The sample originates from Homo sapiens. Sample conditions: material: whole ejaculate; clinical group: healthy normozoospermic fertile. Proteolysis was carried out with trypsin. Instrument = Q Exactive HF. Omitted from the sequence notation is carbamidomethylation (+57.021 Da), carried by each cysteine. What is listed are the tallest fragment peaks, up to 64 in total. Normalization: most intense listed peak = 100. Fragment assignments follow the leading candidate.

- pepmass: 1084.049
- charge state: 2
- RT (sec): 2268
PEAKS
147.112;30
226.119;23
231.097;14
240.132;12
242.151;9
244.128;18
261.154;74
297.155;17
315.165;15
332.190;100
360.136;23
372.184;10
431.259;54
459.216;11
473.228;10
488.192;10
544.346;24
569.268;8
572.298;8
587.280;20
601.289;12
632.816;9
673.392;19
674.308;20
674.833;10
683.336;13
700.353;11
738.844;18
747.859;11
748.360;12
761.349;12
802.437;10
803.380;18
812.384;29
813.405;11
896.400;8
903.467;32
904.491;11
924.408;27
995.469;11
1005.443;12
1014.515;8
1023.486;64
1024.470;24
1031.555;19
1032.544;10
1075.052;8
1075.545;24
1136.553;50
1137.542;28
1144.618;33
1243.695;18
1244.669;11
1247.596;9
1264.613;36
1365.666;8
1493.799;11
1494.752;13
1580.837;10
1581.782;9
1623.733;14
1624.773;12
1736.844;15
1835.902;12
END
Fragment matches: 147.112 y1+ +K | 261.154 y2+ +N | 332.190 y3+ +A | 431.259 y4+ +V | 544.346 y5+ +L | 673.392 y6+ +E | 802.437 y7+ +E | 903.467 y8+ +T | 1031.555 y9+ +Q | 1144.618 y10+ +L | 1243.695 y11+ +V | 1493.799 y13+ +SY | 1580.837 y14+ +S | 315.165 b3+ +KQ[Deamidated]G | 372.184 b4+ +G | 459.216 b5+ +S | 587.280 b6+ +Q | 674.308 b7+ +S | 761.349 b8+ +S | 924.408 b9+ +Y | 1023.486 b10+ +V | 1136.553 b11+ +L | 1264.613 b12+ +Q | 632.816 b12++ | 1365.666 b13+ +T | 683.336 b13++ | 747.859 b14++ +E | 1623.733 b15+ +E | 812.384 b15++ | 1736.844 b16+ +L | 1835.902 b17+ +V | 244.128 y2-NH3+ | 1014.515 y9-NH3+ | 240.132 b2-H2O+ | 297.155 b3-H2O+ | 569.268 b6-H2O+ | 1247.596 b12-NH3+ | 674.833 b13-NH3++ | 738.844 b14-H2O++ | 803.380 b15-H2O++ | 1075.052 precursor-H2O++ | 1075.545 precursor-NH3++ | 231.097 TE internal | 242.151 LQ internal | 473.228 TEEL internal | 748.360 b14++ 13C
Putative peptide: KQ[Deamidated]GGSQSSYVLQTEELVANK (0.65) or KQGGSQ[Deamidated]SSYVLQTEELVANK (0.25)
Same sequence; the site is what is uncertain.
Source protein: Semenogelin-1 (SEMG1, P04279) | Observed mass: 2166.083 Da